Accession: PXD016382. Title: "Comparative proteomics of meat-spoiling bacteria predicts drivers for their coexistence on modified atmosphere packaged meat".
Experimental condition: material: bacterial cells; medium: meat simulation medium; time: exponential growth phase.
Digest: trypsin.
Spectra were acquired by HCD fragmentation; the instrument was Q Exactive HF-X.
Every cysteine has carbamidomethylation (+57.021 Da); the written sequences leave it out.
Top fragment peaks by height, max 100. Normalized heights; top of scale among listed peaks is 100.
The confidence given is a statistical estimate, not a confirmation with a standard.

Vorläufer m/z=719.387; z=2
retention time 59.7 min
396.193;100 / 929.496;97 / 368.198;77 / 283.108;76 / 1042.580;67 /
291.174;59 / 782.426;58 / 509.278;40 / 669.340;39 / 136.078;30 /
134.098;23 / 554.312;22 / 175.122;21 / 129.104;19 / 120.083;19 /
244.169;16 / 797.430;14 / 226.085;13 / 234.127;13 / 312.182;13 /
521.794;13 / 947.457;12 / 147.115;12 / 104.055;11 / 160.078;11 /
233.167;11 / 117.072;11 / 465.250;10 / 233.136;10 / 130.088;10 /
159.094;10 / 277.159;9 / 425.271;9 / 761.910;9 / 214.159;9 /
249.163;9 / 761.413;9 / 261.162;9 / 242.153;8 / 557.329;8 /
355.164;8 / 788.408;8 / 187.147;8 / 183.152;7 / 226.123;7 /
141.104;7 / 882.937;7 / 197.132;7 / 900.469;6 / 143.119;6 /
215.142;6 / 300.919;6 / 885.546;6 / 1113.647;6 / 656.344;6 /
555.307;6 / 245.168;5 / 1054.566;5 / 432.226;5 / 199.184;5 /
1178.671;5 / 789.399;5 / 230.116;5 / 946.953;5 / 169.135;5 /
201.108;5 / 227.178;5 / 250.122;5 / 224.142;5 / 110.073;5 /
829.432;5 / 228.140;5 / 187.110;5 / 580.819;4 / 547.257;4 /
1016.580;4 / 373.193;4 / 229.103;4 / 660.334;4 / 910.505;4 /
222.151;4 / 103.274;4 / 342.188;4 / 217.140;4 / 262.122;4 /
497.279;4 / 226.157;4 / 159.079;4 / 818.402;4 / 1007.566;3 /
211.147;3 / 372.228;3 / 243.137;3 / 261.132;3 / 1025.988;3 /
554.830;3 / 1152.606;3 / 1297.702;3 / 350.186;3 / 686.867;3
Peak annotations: 175.122 y1 | 312.182 y2 | 425.271 y3 | 554.312 y4 | 669.340 y5 | 782.426 y6 | 929.496 y7 | 465.250 y7++ | 1042.580 y8 | 521.794 y8++ | 226.085 b3 | 283.108 b4 | 396.193 b5 | 509.278 b6 | 656.344 b7 | 368.198 a5 | 199.184 int IL-CO | 215.142 int EI-CO | 227.178 int IL | 233.167 int LF-CO | 243.137 int EI | 261.162 int LF | 110.073 immonium H | 120.083 immonium F
Potential peptides: {"AN(-nh3)GGILFLDEIHR": "more likely than not"}
Precursor neutral mass: 1436.759 Da